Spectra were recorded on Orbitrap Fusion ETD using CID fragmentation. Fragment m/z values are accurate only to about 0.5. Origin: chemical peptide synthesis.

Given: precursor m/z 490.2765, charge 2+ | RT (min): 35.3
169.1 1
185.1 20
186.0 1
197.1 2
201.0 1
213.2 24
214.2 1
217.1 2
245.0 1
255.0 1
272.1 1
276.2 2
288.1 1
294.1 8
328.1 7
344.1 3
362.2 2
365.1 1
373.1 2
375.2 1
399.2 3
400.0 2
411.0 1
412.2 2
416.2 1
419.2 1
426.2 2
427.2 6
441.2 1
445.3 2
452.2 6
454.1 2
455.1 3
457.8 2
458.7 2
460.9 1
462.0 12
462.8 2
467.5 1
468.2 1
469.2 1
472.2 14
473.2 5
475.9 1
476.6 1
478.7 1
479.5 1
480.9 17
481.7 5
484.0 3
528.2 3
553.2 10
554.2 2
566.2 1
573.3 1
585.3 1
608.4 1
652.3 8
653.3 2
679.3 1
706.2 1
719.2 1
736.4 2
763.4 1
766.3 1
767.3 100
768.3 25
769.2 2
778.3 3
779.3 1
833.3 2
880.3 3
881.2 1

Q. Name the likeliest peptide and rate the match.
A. VIDVTSFAK
Assignment confidence: very strong
Close rivals: nothing close

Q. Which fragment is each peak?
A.
767.3 y(7)
768.3 y(7) 13C
213.2 b(2)
185.1 a(2)
480.9 p-H2O²⁺
553.2 y(5)
652.3 y(6)
328.1 b(3)
427.2 b(4)
452.2 y(4)
399.2 a(4)
528.2 b(5)
880.3 y(8)
653.3 y(6) 13C
554.2 y(5) 13C
833.3 b(8)
881.2 y(8) 13C